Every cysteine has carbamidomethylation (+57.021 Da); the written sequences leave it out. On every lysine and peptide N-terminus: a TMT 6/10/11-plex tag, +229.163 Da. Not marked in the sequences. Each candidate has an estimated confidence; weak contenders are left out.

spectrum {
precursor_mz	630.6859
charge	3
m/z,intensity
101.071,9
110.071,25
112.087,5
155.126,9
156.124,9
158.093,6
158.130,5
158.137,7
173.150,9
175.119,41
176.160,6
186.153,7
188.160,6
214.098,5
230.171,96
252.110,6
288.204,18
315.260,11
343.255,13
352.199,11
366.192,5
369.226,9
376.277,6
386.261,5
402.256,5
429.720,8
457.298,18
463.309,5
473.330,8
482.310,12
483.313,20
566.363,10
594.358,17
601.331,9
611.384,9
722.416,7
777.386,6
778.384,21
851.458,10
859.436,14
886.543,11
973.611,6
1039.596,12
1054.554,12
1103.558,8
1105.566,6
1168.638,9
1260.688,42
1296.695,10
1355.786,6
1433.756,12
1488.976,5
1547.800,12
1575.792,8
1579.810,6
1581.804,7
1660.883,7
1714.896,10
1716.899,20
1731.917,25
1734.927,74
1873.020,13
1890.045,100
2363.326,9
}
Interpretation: LNHQEFKSCLR
Confidence in the match: 99%
Molecular formula: C77[13C]8H138N22[15N]2O22S | Precursor error: +0.6 ppm | Matched intensity: 48% | Cleavages seen: 8 of 10 | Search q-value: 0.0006 | From protein: Spectrin alpha chain, non-erythrocytic 1 (SPTAN1, Q13813) | Protein positions: 2343-2353 | Organism: Homo sapiens | Neutral mass: 1889.036 Da | Order not fixed by the main ion series: F6-K7, S8-C9
Ions assigned: 101.07 [imm(Q)]; 110.07 [imm(H)]; 112.09 [imm(R-17)]; 158.09 [y_1-17]; 175.12 [y_1]; 230.17 [intact tag]; 288.20 [y_2]; 315.26 [a_1]; 343.26 [b_1]; 457.30 [b_2]; 566.36 [a_3]; 594.36 [b_3]; 722.42 [b_4]; 851.46 [b_5]; 1039.60 [y_6]; 1168.64 [y_7]; 1296.70 [y_8]; 1355.79 [b_7]; 1433.76 [y_9]; 1547.80 [y_10]; 1890.05 [precursor]

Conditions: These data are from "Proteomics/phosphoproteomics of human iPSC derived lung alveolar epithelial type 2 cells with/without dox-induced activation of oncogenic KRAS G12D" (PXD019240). Source species: Homo sapiens. Sample conditions: strain: iPSC line with NKX2-1 GFP and SFTPC tdTomato reporters; material: iPSC-derived alveolar epithelial type 2 cells; genotype: doxycycline-inducible KRAS G12D in AAVS1; extract: whole proteome; tmt mix: doxycycline vs vehicle. Protease for the digest: trypsin. The instrument used was Q Exactive HF-X. Where isotope peaks gave a fragment's charge, it was converted to its singly charged m/z.